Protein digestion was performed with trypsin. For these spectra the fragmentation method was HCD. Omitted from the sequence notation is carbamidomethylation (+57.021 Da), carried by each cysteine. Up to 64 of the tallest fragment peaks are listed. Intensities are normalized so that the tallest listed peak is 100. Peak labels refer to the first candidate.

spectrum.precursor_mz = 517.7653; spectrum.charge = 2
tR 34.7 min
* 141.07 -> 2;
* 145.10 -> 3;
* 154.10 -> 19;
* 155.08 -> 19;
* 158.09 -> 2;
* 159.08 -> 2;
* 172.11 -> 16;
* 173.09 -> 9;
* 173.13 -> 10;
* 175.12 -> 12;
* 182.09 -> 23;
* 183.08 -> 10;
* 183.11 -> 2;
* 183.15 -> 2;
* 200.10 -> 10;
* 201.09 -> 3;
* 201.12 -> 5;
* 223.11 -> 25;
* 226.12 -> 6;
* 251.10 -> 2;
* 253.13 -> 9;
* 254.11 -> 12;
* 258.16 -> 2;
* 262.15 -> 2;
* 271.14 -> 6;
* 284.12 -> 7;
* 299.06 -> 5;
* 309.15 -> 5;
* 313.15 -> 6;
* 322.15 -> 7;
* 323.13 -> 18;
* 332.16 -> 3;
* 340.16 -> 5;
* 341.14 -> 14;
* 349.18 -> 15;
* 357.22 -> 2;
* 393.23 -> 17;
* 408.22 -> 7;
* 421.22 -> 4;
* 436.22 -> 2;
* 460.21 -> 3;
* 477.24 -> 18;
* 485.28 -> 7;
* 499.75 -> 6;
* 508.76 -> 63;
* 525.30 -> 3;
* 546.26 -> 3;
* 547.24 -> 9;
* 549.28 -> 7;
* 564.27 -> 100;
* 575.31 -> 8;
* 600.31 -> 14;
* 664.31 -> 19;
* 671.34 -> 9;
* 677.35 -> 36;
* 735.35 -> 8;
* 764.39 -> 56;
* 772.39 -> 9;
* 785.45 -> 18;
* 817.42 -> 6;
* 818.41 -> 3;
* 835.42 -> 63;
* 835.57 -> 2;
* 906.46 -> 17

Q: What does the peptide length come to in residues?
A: It has 10 residues.

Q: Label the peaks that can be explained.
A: 564.27 y5; 835.42 y8; 508.76 precursor-H2O++; 764.39 y7; 677.35 y6; 182.09 b2-H2O; 477.24 y4; 906.46 y9; 172.11 a2; 349.18 y3; 341.14 b4-NH3; 254.11 b3-NH3; 175.12 y1; 200.10 b2; 173.13 int SL-CO; 183.08 b2-NH3; 547.24 y5-NH3; 253.13 b3-H2O; 271.14 b3; 817.42 y8-H2O; 340.16 b4-H2O; 201.12 int SL; 332.16 y3-NH3; 546.26 y5-H2O; 460.21 y4-NH3; 183.11 int SL-H2O; 158.09 y1-NH3; 141.07 int AS-H2O; 262.15 y2; 159.08 int AS

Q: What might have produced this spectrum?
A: QAASLSQSSR 99%
Probably co-isolated: EATADQVM[Oxidation]R, 2+, precursor 518.74. Ions: 201.09 b2; 322.15 y2; 421.22 y3; 549.28 y4; 664.31 y5; 735.35 y6